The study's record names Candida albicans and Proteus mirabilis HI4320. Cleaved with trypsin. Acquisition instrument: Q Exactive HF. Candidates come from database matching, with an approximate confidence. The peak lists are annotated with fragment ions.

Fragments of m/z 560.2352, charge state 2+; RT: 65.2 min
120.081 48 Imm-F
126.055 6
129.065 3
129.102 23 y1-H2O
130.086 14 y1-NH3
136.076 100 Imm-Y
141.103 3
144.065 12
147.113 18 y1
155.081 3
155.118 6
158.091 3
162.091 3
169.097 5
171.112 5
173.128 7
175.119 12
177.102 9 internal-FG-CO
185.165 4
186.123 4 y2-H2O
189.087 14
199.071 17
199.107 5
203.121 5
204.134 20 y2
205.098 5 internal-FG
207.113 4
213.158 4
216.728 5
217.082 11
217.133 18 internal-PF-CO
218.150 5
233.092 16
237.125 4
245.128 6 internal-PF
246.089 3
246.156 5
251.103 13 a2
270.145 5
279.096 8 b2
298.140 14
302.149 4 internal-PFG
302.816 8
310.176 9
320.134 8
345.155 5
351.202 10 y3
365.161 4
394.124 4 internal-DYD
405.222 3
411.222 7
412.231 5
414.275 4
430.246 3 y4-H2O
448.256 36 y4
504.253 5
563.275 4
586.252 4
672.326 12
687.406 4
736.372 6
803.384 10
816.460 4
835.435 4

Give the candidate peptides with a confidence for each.
YDYDDPFGK (very strong, 99%)